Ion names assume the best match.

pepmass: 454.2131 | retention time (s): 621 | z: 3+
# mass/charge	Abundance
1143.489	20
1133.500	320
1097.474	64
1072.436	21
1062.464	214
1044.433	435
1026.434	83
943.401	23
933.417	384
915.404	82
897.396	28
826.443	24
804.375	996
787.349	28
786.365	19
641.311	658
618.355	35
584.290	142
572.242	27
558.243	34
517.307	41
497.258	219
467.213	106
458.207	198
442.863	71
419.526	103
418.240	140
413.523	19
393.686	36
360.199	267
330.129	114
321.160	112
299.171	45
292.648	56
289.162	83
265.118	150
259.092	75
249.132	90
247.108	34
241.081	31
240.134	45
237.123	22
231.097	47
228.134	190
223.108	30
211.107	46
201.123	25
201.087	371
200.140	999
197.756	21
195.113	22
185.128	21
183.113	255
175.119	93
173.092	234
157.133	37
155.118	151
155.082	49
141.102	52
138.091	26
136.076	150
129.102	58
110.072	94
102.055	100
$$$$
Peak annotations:
102.06  Imm-E
110.07  Imm-H
136.08  Imm-Y
157.13  internal LA-28
173.09  internal AE-28
175.12  y(1)
185.13  internal LA
200.14  a(2)
201.09  internal AE
211.11  b(2)-17
228.13  b(2)
231.10  internal EE-28
241.08  internal EE-18
249.13  y(4)^2
259.09  internal EE
289.16  y(2)
292.65  y(5)^2
299.17  b(3)
321.16  y(6)^2
330.13  internal AEE
360.20  y(3)
393.69  y(7)-18^2
458.21  y(8)-18^2
467.21  y(8)^2
497.26  y(4)
558.24  y(10)-18^2
584.29  y(5)
641.31  y(6)
786.37  y(7)-18
787.35  y(7)-17
804.38  y(7)
915.40  y(8)-18
933.42  y(8)
1062.46  y(9)
1133.50  y(10)
Candidates, best first: {"NLAEEYGSHANR": "99%"}
Calculated mass: 1359.6167 Da
Error: +0.5 ppm
Bond coverage: 10 of 11
Species: Sordaria macrospora
Stretches of unproven order: N1-L2

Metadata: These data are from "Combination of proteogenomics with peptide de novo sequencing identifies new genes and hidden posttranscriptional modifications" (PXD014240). Material from Sordaria macrospora was analysed. The sample: strain: R19027 (wild type); genotype: wild type; genome: PRJNA391581; material: mycelium; time: 7 days; medium: BMM liquid medium; method: trypsin digestion, pH 8. For digestion, trypsin was used.